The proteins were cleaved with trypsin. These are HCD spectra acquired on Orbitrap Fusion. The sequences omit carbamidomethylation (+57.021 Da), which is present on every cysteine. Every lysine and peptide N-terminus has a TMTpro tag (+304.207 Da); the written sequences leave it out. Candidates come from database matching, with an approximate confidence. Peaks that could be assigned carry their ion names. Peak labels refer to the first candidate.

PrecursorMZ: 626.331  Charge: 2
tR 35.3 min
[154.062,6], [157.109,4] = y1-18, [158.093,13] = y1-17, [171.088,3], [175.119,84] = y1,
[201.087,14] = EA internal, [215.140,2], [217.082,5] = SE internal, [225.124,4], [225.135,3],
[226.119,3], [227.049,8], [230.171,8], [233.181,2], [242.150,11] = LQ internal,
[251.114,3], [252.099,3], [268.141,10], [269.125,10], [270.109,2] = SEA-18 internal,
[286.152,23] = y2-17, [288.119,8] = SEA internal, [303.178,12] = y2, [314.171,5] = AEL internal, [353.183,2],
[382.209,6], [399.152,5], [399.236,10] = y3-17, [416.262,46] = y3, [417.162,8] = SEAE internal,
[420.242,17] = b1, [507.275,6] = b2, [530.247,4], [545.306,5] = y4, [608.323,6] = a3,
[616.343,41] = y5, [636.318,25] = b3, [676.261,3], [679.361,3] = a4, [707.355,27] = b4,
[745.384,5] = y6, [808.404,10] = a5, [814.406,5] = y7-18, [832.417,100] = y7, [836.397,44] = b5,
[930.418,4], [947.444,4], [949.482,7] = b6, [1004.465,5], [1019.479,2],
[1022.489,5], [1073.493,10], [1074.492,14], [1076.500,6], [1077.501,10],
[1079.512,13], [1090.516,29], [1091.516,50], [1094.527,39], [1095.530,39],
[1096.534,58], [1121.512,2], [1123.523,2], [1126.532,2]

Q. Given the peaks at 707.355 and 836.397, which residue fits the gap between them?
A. The difference is 129.042, which corresponds to glutamate (E), residue mass 129.043.

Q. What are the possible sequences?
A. DSEAELQR
Confidence in the match: 99%

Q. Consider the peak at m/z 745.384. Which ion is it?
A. You are looking at y6 at m/z 745.384, which corresponds to the last 6 residues (EAELQR), charge 1+.

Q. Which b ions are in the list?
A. b1, b2, b3, b4, b5 and b6.